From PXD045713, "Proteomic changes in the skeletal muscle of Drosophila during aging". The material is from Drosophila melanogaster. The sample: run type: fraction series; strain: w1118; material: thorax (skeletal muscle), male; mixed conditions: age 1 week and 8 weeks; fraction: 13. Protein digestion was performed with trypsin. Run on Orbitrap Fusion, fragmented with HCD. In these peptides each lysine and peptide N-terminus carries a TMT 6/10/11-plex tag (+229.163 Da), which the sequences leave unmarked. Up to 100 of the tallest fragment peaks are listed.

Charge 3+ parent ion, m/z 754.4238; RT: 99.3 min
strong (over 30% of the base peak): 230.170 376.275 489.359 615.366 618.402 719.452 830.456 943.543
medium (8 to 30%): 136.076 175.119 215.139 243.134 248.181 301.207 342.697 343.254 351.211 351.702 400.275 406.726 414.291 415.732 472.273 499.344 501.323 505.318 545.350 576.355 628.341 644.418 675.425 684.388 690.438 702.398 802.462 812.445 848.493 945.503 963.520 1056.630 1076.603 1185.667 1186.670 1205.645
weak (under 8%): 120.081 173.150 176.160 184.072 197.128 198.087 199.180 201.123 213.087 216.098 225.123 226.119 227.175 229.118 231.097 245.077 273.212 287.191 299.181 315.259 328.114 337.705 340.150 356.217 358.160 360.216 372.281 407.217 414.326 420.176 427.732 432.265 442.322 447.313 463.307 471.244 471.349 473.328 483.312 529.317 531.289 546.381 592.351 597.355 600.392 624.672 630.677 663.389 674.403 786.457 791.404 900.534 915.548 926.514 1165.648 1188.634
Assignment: ALSNSQLLELDETELK (0.99)
PTMs: only the fixed ones; Chemical formula: C93[13C]8H171N21[15N]2O34; Calculated mass: 2260.2568 Da; Precursor error: -3.2 ppm; Backbone bonds with an ion: 15 of 15; Observed mass: 2260.250 Da; Stretches of unproven order: none
Peaks accounted for: {"198.09": "internal-SQ-H2O", "199.18": "internal-LL-CO", "201.12": "internal-LS", "213.09": "internal-ET-H2O", "215.14": "internal-LE-CO", "216.10": "internal-SQ", "225.12": "internal-LE-H2O", "227.18": "internal-LL", "229.12": "internal-LD", "230.17": "tag ion", "231.10": "internal-ET", "243.13": "internal-LE", "245.08": "internal-DE", "273.21": "a1", "301.21": "b1", "340.15": "internal-ELD-H2O", "356.22": "internal-LLE", "358.16": "internal-ELD", "376.28": "y1", "414.29": "b2", "471.24": "internal-LELD", "471.35": "y2-H2O", "473.33": "a3", "483.31": "b3-H2O", "489.36": "y2", "501.32": "b3", "597.36": "b4-H2O", "600.39": "y3-H2O", "615.37": "b4", "618.40": "y3", "674.40": "a5", "684.39": "b5-H2O", "702.40": "b5", "719.45": "y4", "802.46": "a6", "812.45": "b6-H2O", "830.46": "b6", "848.49": "y5", "915.55": "a7", "926.51": "b7-NH3", "943.54": "b7", "945.50": "y6-H2O", "963.52": "y6", "1056.63": "b8", "1076.60": "y7", "1185.67": "b9", "1186.67": "b9 13C", "1205.65": "y8"}